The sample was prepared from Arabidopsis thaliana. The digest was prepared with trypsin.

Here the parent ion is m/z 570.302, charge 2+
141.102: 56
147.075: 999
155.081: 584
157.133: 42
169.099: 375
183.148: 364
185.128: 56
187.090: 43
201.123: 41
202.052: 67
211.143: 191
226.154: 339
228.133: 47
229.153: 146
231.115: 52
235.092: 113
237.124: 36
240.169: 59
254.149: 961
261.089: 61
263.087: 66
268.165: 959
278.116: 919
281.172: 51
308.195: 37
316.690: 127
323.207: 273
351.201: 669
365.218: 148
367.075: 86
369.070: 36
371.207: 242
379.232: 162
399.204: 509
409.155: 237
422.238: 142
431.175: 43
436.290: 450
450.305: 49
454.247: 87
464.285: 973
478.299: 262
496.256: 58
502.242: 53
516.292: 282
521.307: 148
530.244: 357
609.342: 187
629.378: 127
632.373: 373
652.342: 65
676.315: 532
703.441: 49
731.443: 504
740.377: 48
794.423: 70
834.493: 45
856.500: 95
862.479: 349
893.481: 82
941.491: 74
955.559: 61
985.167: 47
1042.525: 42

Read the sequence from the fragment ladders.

The precursor, m/z 570.302 with charge state 2+, has neutral mass 1138.589 Da.

y ladder, starting at 19.018 for water plus a proton, read from the C-terminus:
y1 147.075: +128.057 = Q
y2 278.116: +131.041 = M
y3 409.155: +131.039 = M
y ion 676.315: +267.160 = a gap (residues unknown)
From the last y ion up to MH+: 463.28 = a gap (residues unknown)

Starting from a proton (1.007), the b series reads from the N-terminus:
b2 155.081: +154.074 = a gap that fits G + P (order open)
b3 254.149: +99.068 = V
b4 351.201: +97.052 = P
b5 464.285: +113.084 = L/I
b7 632.373: +168.088 = a gap that fits A + P (order open)
b8 731.443: +99.070 = V
b9 862.479: +131.036 = M
The whole peptide (MH+ - H2O) lies 259.11 above the last b ion, matching a gap that fits C + R, or M + Q (order open)

Result: [gap 154.074]VPL[gap 168.088]VMMQ, incomplete where a mass is shown. Each L may be isoleucine.

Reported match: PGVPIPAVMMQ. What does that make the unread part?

PG accounts for the 154.074 gap (calc. 154.074).
PA accounts for the 168.088 gap (calc. 168.090).
Calculated mass 1138.588 Da; observed 1138.589 Da.

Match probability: 99%
Peak labels: y1 at 147.075; y2 at 278.116; y3 at 409.155; y6 at 676.315; b2 at 155.081; b3 at 254.149; b4 at 351.201; b5 at 464.285; b7 at 632.373; b8 at 731.443; b9 at 862.479; y2-NH3 at 261.089; a3 at 226.154; a4 at 323.207; a5 at 436.290; PI-CO internal at 183.148; PI internal at 211.143; VM internal at 231.115; MM-CO internal at 235.092; MM internal at 263.087; PAV internal at 268.165; PIP internal at 308.195; PIPA internal at 379.232; PAVM internal at 399.204; PIPAV internal at 478.299; PAVMM internal at 530.244; PIPAVM internal at 609.342